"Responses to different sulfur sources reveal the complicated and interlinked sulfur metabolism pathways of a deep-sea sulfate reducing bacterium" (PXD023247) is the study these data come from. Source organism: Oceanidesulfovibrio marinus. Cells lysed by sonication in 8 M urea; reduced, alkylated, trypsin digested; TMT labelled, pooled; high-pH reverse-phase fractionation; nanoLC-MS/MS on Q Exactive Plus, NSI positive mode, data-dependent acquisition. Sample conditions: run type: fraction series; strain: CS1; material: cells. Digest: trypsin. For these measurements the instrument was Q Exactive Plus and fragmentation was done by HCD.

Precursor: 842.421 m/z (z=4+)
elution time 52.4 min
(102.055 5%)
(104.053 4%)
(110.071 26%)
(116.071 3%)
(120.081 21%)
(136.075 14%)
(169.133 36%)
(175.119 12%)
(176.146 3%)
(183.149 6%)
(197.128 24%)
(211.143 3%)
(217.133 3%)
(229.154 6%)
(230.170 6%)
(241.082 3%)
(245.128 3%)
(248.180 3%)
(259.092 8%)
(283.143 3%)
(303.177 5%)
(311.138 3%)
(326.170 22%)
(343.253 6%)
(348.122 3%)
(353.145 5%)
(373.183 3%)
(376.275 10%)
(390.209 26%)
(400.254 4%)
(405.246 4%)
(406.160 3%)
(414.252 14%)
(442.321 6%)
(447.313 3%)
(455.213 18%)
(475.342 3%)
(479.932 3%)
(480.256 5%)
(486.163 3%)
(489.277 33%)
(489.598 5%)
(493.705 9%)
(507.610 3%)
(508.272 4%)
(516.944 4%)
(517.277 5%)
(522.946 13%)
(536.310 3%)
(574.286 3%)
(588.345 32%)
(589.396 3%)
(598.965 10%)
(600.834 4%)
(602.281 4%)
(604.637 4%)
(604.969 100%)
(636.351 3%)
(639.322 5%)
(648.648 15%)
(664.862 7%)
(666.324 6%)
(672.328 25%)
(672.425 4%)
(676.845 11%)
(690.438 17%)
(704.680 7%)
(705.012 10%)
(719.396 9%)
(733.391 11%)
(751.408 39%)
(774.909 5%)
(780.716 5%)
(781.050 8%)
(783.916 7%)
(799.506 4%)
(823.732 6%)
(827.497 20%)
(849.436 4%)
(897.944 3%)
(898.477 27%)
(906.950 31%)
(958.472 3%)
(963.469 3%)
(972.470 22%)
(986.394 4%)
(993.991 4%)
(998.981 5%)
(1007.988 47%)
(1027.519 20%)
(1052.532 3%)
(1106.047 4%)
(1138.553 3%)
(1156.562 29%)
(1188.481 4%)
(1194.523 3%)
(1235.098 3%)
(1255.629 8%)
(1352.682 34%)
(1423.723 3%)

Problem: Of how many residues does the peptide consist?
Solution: 27 residues long.

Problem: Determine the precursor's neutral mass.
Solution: 3365.655 Da, obtained as 4 × (m/z − 1.00728).

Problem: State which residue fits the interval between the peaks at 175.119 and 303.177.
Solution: Difference 128.058, in line with glutamine (Q) (residue mass 128.059).

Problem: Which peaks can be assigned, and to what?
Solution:
102.06 Imm-E
104.05 Imm-M
110.07 Imm-H
120.08 Imm-F
136.08 Imm-Y
169.13 int. PV-CO
175.12 y1
197.13 int. PV
217.13 int. PF-CO
230.17 cleaved tag
241.08 int. EE-H2O
245.13 int. PF
259.09 int. EE
283.14 int. FY-CO
303.18 y2
311.14 int. FY
326.17 int. PVE
343.25 b1
348.12 int. TMD
373.18 y3-NH3
390.21 y3
405.25 b5-H2O++
406.16 int. EEF
414.25 b5++
442.32 b2
455.21 int. PVEE
489.28 y4
522.95 b12+++
536.31 b7++
588.35 y5
589.40 b3
600.83 b8++
602.28 int. PVEEF
604.97 b14+++
636.35 b9++
648.65 b15+++
664.86 b10++
672.33 b16+++
672.43 b4-H2O
676.85 y11++
690.44 b4
704.68 b17+++
705.01 b17+++ 13C
733.39 b11++
751.41 y6
774.91 b12-H2O++
780.72 b19+++
781.05 b19+++ 13C
783.92 b12++
799.51 a5
823.73 b20+++
827.50 b5
849.44 b13++
897.94 b14-H2O++
898.48 y7
906.95 b14++
963.47 b15-H2O++
972.47 b15++
998.98 b16-H2O++
1007.99 b16++
1027.52 y8
1106.05 b18++
1138.55 y9-H2O
1156.56 y9
1235.10 b20++
1255.63 y10
1352.68 y11
1423.72 y12

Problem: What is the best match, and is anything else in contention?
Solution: [TMT6plex]-LVFTHPFEAGHTMDMAPVEEFYVVSQR
Match probability: 0.99
Other possibilities: none

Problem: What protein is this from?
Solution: DUF4198 domain-containing protein (DQK91_18590, A0A6P1ZCS2), residues 42 to 68.

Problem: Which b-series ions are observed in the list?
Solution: b1, b2, b3, b4, b5, b7, b8, b9, b10, b11, b12, b13, b14, b15, b16, b17, b18, b19 and b20.

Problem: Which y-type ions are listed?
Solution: y1, y2, y3, y4, y5, y6, y7, y8, y9, y10, y11 and y12.

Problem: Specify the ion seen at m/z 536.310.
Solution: Identity of m/z 536.310: b7++ - the first 7 residues (LVFTHPF), charge 2+.